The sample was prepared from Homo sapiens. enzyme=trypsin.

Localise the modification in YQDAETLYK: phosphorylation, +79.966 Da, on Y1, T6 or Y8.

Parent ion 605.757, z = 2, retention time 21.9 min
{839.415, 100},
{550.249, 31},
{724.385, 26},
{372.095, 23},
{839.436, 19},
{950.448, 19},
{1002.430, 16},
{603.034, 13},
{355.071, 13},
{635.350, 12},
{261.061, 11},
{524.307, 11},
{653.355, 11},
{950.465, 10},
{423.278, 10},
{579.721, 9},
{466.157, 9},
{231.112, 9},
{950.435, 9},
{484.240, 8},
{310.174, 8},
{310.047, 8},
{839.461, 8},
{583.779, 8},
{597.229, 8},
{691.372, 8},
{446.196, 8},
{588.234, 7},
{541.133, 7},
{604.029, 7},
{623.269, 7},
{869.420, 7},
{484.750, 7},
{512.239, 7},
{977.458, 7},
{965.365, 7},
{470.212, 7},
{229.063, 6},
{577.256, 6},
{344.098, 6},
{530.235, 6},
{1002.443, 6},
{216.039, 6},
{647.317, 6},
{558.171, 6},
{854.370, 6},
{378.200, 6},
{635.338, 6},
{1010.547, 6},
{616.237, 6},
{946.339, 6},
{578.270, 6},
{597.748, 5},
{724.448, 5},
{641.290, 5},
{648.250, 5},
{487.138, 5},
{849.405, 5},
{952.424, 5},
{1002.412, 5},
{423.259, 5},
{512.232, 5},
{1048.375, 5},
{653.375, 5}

The location is Y1: Y(+79.97)QDAETLYK. Modification at Y1 explains b(2) at 372.095, y(6) at 724.385 and y(7) at 839.415; modification at T6 does not. A fit to b(2) at 372.095, y(6) at 724.385 and y(7) at 839.415 is obtained with Y1 and not with Y8.

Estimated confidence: confident, 99%
Labelled peaks: [(216.04, "a(1)"), (310.17, "y(2)"), (344.10, "a(2)"), (355.07, "b(2)-17"), (372.10, "b(2)"), (378.20, "internal TLY"), (423.26, "y(3)"), (484.24, "y(8)^2"), (524.31, "y(4)"), (541.13, "b(4)-17"), (635.34, "y(5)-18"), (653.36, "y(5)"), (724.39, "y(6)"), (839.42, "y(7)"), (950.45, "y(8)-17")]